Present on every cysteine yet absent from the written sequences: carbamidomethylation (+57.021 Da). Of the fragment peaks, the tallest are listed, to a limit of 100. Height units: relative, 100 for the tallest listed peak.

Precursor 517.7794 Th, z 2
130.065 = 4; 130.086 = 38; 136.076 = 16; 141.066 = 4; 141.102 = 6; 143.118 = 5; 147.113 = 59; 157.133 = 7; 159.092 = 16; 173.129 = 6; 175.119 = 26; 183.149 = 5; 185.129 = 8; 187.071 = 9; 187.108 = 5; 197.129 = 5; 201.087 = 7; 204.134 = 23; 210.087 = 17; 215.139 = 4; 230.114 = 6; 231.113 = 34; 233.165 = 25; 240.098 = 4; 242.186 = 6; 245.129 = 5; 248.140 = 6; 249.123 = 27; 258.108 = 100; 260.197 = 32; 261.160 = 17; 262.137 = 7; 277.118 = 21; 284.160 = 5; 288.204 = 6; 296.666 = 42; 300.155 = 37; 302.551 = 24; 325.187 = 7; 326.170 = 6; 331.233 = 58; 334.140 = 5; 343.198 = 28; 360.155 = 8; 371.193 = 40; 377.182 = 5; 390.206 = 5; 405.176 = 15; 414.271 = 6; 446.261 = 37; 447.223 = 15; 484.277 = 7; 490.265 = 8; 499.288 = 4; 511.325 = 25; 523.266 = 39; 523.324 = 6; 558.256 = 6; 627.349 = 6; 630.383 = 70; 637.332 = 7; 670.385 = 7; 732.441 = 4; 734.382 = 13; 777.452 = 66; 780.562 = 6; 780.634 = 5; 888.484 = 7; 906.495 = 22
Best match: GAEFIADALK (near certain, 99%)
PTMs: none; Chemical formula: C47H75N11O15; Calculated monoisotopic mass: 1033.5444 Da; Precursor mass error: -0.2 ppm; Bonds covered: 7 of 9; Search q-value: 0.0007; Protein's organism: Cajanus cajan
Fragment assignments: y1 +K at 147.113, y2 +L at 260.197, y3 +A at 331.233, y4 +D at 446.261, y6 +IA at 630.383, y7 +F at 777.452, y8 +E at 906.495, b3 +GAE at 258.108, b4 +F at 405.176, y1-NH3 at 130.086, y2-H2O at 242.186, y5-H2O at 499.288, y8-H2O at 888.484, b3-H2O at 240.098, a3 at 230.114, a4 at 377.182, int IA-CO at 157.133, int IA at 185.129, int AD at 187.071, int AE at 201.087, int FI-CO at 233.165, int EF-CO at 249.123, int FI at 261.160, int EF at 277.118, int IAD at 300.155, int IADA at 371.193, int FIAD at 447.223

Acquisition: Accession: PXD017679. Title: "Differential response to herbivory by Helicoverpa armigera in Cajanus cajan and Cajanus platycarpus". Species sampled: Cajanus cajan. Proteins were digested with trypsin. Measurements were performed with Q Exactive HF as the instrument.